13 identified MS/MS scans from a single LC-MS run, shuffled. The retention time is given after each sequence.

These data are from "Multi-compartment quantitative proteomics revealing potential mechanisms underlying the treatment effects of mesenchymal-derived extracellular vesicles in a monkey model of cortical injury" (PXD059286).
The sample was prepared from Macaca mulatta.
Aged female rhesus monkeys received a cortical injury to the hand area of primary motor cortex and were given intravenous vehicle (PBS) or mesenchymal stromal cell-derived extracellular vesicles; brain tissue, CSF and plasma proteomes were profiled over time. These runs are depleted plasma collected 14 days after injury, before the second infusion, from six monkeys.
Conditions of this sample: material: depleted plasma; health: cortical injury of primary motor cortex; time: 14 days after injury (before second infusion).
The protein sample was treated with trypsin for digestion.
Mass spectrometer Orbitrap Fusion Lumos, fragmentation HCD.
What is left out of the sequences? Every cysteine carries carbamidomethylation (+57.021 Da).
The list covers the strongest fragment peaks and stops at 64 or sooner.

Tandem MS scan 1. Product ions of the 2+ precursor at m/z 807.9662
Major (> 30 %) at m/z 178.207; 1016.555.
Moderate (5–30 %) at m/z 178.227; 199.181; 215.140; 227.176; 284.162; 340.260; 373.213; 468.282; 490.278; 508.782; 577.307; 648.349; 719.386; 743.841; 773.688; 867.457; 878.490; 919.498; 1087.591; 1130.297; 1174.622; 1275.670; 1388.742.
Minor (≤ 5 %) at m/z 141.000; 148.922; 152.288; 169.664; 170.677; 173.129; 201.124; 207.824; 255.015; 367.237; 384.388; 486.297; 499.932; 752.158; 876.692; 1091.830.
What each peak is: 173.129 = int SL-CO, 199.181 = a2, 201.124 = int SL, 215.140 = int LT, 227.176 = b2, 340.260 = b3, 490.278 = y4, 508.782 = y10^2, 577.307 = y5, 648.349 = y6, 719.386 = y7, 919.498 = y9, 1016.555 = y10, 1087.591 = y11, 1174.622 = y12, 1275.670 = y13, 1388.742 = y14
Proposed peptide: LLLTSAPSLAASPAFR (secure, 99%)
Elution time: 116.1 minutes

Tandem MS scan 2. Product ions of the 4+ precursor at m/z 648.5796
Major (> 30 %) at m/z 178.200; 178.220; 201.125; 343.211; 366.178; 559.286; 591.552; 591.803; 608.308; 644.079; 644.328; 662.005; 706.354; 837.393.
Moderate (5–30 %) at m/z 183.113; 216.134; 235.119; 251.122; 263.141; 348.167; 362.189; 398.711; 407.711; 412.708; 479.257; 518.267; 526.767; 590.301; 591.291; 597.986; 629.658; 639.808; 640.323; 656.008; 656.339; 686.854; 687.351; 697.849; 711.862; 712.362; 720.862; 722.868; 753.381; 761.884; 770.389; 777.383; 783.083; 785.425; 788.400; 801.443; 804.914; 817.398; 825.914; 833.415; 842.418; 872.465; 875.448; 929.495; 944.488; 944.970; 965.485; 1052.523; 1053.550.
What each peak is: 201.125 = a2, 216.134 = int SK, 235.119 = int PH, 343.211 = y3, 348.167 = b3-H2O, 366.178 = b3, 412.708 = b7-H2O^2, 526.767 = y9^2, 559.286 = y5, 590.301 = b5-H2O, 591.291 = b10-NH3^2, 591.552 = y20^4, 591.803 = y20^4 M+1, 608.308 = b5, 629.658 = y16^3, 644.079 = p-H2O^4, 644.328 = p-NH3^4, 656.339 = b11^2, 662.005 = y17^3, 687.351 = b6-H2O, 706.354 = y6, 711.862 = b12-H2O^2, 712.362 = b12-H2O^2 M+1, 720.862 = b12^2, 761.884 = y13^2, 770.389 = b13^2, 788.400 = y20^3, 804.914 = b14-H2O^2, 817.398 = y14-NH3^2, 825.914 = y14^2, 837.393 = y7, 842.418 = b7, 875.448 = y15^2, 965.485 = y8, 1052.523 = y9
Proposed peptide: EVHLEPHVQEIEVSKMFSEPAR (secure, 99%)
Elution time: 83.8 minutes

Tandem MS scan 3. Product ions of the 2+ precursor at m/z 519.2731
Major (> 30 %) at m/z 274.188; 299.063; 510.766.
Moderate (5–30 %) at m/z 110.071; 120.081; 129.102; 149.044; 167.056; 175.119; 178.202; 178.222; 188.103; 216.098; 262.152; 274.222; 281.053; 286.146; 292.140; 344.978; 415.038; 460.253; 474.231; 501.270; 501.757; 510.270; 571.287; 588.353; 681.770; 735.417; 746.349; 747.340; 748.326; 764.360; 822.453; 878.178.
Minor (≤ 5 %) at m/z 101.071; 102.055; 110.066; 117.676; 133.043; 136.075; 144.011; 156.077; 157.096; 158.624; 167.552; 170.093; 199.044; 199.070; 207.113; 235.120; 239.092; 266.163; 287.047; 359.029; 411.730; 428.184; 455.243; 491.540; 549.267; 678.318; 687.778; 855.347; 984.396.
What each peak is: 101.071 = a1, 120.081 = F immonium, 175.119 = y1, 188.103 = a2, 199.070 = b2-NH3, 216.098 = b2, 274.188 = y2, 411.730 = y7^2, 455.243 = y8^2, 460.253 = y4, 510.270 = p-H2O^2, 510.766 = p-NH3^2, 588.353 = y5, 735.417 = y6, 746.349 = b7-H2O, 747.340 = b7-NH3, 764.360 = b7, 822.453 = y7
Proposed peptide: QSSFKADVR (secure, 99%)
Elution time: 25.6 minutes

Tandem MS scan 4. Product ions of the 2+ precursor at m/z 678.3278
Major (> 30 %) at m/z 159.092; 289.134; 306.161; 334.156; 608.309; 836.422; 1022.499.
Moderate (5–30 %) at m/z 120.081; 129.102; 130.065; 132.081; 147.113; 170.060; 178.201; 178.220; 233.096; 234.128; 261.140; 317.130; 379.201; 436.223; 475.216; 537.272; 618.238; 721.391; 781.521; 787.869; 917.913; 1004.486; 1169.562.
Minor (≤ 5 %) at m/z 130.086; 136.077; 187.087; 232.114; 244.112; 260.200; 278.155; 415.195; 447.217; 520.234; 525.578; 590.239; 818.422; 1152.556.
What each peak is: 120.081 = F immonium, 129.102 = y1-H2O, 130.086 = y1-NH3, 147.113 = y1, 159.092 = W immonium, 233.096 = int TM, 278.155 = y2, 306.161 = a2, 334.156 = b2, 379.201 = y3, 415.195 = int WDL, 436.223 = y4, 520.234 = b3, 537.272 = y5, 608.309 = y6, 721.391 = y7, 836.422 = y8, 1004.486 = y9-H2O, 1022.499 = y9, 1169.562 = y10
Proposed peptide: WFWDLATGTMK (secure, 99%)
Elution time: 136.6 minutes

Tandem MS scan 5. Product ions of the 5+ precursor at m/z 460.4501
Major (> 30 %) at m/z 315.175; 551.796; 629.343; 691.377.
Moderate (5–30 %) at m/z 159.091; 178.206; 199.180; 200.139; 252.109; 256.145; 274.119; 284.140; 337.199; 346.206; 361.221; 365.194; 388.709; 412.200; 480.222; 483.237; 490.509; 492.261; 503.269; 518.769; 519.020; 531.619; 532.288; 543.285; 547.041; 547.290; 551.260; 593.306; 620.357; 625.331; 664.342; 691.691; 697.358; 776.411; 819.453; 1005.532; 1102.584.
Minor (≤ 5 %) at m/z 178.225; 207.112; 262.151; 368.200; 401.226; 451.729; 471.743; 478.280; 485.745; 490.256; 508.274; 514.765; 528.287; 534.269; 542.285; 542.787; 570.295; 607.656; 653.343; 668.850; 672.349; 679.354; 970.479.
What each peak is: 159.091 = W immonium, 199.180 = a2, 252.109 = int GGH, 262.151 = y2, 337.199 = y6-H2O^2, 361.221 = y3, 365.194 = int LGGH, 368.200 = y9^3, 401.226 = y7-H2O^2, 412.200 = int PWQ, 478.280 = b5, 483.237 = int PWQA, 492.261 = y4, 503.269 = y8^2, 531.619 = y14^3, 542.787 = y9-H2O^2, 543.285 = y9-NH3^2, 551.796 = y9^2, 607.656 = y16^3, 620.357 = y5, 625.331 = y10^2, 653.343 = y17^3, 668.850 = y11^2, 672.349 = y18^3, 697.358 = y12^2, 819.453 = y7, 1005.532 = y8, 1102.584 = y9
Proposed peptide: ILGGHLDAKGSFPWQAKMVSR (secure, 99%)
Elution time: 74.4 minutes

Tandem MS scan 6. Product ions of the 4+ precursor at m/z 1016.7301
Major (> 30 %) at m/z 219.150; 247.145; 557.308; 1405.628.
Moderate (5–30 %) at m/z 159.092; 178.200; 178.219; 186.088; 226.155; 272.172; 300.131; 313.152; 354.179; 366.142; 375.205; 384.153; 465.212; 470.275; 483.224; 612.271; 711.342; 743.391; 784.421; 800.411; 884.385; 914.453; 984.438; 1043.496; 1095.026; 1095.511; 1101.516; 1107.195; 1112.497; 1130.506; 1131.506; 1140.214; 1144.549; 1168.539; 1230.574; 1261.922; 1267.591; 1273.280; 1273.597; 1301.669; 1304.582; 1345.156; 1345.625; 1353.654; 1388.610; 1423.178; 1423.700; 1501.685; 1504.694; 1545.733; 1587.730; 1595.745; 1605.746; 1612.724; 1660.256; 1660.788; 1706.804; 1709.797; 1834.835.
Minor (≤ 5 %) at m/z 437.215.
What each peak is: 159.092 = W immonium, 186.088 = int QG, 219.150 = a2, 226.155 = int PK, 247.145 = b2, 272.172 = y2, 300.131 = int QGN, 375.205 = b3, 470.275 = y4, 557.308 = y5, 743.391 = y6, 800.411 = y7, 914.453 = y8, 1043.496 = y9, 1095.026 = y19^2, 1144.549 = y10, 1230.574 = y33^3, 1273.280 = y34^3, 1304.582 = y11, 1345.156 = y24-NH3^2, 1353.654 = y24^2, 1388.610 = y12-NH3, 1405.628 = y12, 1504.694 = y13, 1545.733 = y27^2, 1587.730 = y14-H2O, 1605.746 = y14, 1706.804 = y15, 1834.835 = y16
Proposed peptide: FVQGNTVEVSCHPGYSLPKEQTTVTCTENGWSPTPR (secure, 99%)
Elution time: 76.3 minutes

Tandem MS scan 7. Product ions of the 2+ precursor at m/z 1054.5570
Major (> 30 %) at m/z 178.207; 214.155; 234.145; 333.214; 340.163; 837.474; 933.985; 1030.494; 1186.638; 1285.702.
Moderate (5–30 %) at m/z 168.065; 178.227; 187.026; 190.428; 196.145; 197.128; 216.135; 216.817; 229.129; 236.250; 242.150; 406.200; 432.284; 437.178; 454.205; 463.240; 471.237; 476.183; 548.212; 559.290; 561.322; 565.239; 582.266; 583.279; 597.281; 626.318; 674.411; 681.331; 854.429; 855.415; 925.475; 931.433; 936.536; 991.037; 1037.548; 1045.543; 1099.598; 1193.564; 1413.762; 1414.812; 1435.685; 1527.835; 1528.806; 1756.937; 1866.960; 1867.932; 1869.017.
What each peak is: 214.155 = a2, 216.135 = y2-H2O, 234.145 = y2, 242.150 = b2, 333.214 = y3, 340.163 = int PGGQ, 406.200 = int YLE, 432.284 = y4, 454.205 = int PGGQN, 561.322 = y5, 582.266 = int PGGQNQ, 674.411 = y6, 837.474 = y7, 925.475 = y17-NH3^2, 933.985 = y17^2, 936.536 = y8, 1045.543 = p-H2O^2, 1099.598 = y9, 1186.638 = y10, 1285.702 = y11, 1413.762 = y12, 1866.960 = y17
Proposed peptide: QLPGGQNQVSYVYLEVVSK (secure, 99%)
Elution time: 114.5 minutes

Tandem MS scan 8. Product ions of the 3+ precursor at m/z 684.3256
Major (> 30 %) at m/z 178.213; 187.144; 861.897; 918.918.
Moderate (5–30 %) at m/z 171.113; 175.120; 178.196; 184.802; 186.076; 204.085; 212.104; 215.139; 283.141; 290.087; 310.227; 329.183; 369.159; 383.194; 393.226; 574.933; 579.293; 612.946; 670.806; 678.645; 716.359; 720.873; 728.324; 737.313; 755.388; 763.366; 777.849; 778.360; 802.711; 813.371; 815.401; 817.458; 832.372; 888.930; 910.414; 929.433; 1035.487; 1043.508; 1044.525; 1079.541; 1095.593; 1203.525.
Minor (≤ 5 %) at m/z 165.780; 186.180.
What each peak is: 171.113 = int AV, 175.120 = y1, 187.144 = a2, 212.104 = int NP, 215.139 = b2, 283.141 = int NPA, 329.183 = b3, 383.194 = int PAVD, 393.226 = y3, 574.933 = y14^3, 612.946 = y15^3, 670.806 = y10^2, 678.645 = p-NH3^3, 728.324 = y11^2, 755.388 = y6, 777.849 = y12^2, 813.371 = y13^2, 861.897 = y14^2, 910.414 = y15-NH3^2, 918.918 = y15^2, 1043.508 = y8, 1203.525 = y9
Proposed peptide: TINPAVDHCCKTNFAFR (secure, 99%)
Elution time: 49.1 minutes

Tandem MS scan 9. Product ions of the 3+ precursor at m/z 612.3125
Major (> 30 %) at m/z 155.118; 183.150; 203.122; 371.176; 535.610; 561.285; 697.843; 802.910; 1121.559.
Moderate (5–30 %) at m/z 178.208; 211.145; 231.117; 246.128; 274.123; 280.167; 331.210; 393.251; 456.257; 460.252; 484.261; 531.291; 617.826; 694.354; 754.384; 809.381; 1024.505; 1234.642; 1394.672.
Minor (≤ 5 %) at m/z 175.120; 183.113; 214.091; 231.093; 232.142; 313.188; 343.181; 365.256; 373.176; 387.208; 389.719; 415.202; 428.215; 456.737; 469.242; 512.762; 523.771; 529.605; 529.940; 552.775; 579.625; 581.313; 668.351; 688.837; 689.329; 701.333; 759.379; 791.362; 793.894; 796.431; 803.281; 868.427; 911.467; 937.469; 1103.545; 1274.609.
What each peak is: 175.120 = y1, 183.150 = int PI-CO, 203.122 = a2, 211.145 = int PI, 231.117 = b2, 232.142 = y2, 246.128 = int IC-CO, 274.123 = int IC, 313.188 = int PSK, 331.210 = y3, 371.176 = int PIC, 387.208 = int ICL, 428.215 = int PSKD, 460.252 = y4, 469.242 = y8^2, 484.261 = int PICL, 512.762 = y9^2, 531.291 = y5, 535.610 = y14^3, 552.775 = y10-NH3^2, 561.285 = y10^2, 581.313 = int PICLP, 617.826 = y11^2, 688.837 = y12-H2O^2, 689.329 = y12-NH3^2, 694.354 = y6, 697.843 = y12^2, 754.384 = y13^2, 802.910 = y14^2, 809.381 = y7, 868.427 = y15^2, 937.469 = y8, 1024.505 = y9, 1103.545 = y10-H2O, 1121.559 = y10, 1234.642 = y11, 1394.672 = y12
Proposed peptide: VMPICLPSKDYAEVGR (secure, 99%)
Elution time: 81.8 minutes

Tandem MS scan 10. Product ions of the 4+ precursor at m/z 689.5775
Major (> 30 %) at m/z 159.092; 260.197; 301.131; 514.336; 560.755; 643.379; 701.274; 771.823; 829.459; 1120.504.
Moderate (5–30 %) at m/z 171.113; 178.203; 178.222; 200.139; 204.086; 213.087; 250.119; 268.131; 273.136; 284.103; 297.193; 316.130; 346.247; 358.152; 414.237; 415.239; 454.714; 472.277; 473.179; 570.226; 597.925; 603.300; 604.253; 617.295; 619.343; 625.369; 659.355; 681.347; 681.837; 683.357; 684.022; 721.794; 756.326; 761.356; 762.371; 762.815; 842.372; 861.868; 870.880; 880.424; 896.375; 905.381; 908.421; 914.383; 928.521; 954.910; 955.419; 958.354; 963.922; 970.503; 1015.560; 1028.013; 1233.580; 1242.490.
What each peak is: 159.092 = W immonium, 200.139 = y2-H2O, 213.087 = int DP, 273.136 = a2, 297.193 = int PAK, 301.131 = b2, 316.130 = int WE, 346.247 = y3, 358.152 = b3, 415.239 = y7^2, 473.179 = b4, 514.336 = y5, 570.226 = b5, 625.369 = y6-H2O, 643.379 = y6, 701.274 = b6, 762.815 = b13-H2O^2, 771.823 = b13^2, 829.459 = y7, 861.868 = b15-H2O^2, 870.880 = b15^2, 905.381 = b16-H2O^2, 914.383 = b16^2, 928.521 = y8, 954.910 = b17-H2O^2, 955.419 = b17-NH3^2, 958.354 = b8, 963.922 = b17^2, 1015.560 = y9, 1028.013 = y18^2
Proposed peptide: YHGDPMPCPKEETPTSVWEPAKAK (secure, 99%)
Elution time: 54.5 minutes

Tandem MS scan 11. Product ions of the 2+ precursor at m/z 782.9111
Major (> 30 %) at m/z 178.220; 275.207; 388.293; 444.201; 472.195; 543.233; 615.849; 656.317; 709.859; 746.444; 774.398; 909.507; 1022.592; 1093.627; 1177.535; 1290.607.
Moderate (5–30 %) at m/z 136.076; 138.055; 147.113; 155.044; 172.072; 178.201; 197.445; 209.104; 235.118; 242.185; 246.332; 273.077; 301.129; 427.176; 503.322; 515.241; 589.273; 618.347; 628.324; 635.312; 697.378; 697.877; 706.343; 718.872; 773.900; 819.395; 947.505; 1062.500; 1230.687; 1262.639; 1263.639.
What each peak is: 136.076 = Y immonium, 147.113 = y1, 155.044 = b2-NH3, 172.072 = b2, 209.104 = int HA, 242.185 = int LK, 275.207 = y2, 301.129 = int YH, 388.293 = y3, 444.201 = a4, 472.195 = b4, 503.322 = y4, 515.241 = a5, 543.233 = b5, 589.273 = b10^2, 615.849 = y10^2, 618.347 = y5, 628.324 = a6, 656.317 = b6, 697.378 = y11^2, 697.877 = y11^2 M+1, 709.859 = b12^2, 746.444 = y6, 773.900 = p-H2O^2, 774.398 = p-NH3^2, 909.507 = y7, 1022.592 = y8, 1062.500 = b9, 1093.627 = y9, 1177.535 = b10, 1230.687 = y10, 1290.607 = b11
Proposed peptide: GNYHAIYKDDLKK (secure, 99%)
Elution time: 26.9 minutes

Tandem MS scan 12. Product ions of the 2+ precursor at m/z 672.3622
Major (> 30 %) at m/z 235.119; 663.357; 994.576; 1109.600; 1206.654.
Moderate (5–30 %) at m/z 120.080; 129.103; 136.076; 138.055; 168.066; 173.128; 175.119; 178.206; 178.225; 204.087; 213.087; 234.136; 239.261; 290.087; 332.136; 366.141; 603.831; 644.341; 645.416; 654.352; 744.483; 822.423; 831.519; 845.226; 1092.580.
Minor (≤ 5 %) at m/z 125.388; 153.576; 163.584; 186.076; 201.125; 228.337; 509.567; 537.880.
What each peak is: 136.076 = Y immonium, 175.119 = y1, 213.087 = int PD, 235.119 = b2, 332.136 = b3-H2O, 603.831 = y10^2, 645.416 = y5, 663.357 = p-H2O^2, 744.483 = y6, 831.519 = y7, 994.576 = y8, 1092.580 = y9-NH3, 1109.600 = y9, 1206.654 = y10
Proposed peptide: HPDYSVMLLLR (secure, 99%)
Elution time: 102.4 minutes

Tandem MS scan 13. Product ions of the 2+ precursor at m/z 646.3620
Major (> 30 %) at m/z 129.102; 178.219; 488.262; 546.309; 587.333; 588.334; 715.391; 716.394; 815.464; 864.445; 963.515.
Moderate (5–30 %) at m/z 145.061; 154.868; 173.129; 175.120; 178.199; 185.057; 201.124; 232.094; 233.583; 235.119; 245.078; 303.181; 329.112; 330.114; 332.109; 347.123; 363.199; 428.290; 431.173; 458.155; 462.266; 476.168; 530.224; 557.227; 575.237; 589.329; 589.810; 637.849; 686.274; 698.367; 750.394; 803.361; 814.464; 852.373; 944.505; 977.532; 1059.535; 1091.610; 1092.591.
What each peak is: 173.129 = a2, 175.120 = y1, 201.124 = b2, 363.199 = y3, 428.290 = b4, 462.266 = y4, 546.309 = y9^2, 637.849 = p-NH3^2, 750.394 = y6, 864.445 = y7, 963.515 = y8, 1091.610 = y9
Proposed peptide: SLKVNCKVTSR (secure, 99%)
Looks chimeric with: SGSDEVQVGQQR (2+, m/z 645.31): 145.061 = b2, 232.094 = b3, 303.181 = y2, 347.123 = b4, 476.168 = b5, 488.262 = y4, 575.237 = b6, 587.333 = y5, 715.391 = y6, 814.464 = y7
Elution time: 24.7 minutes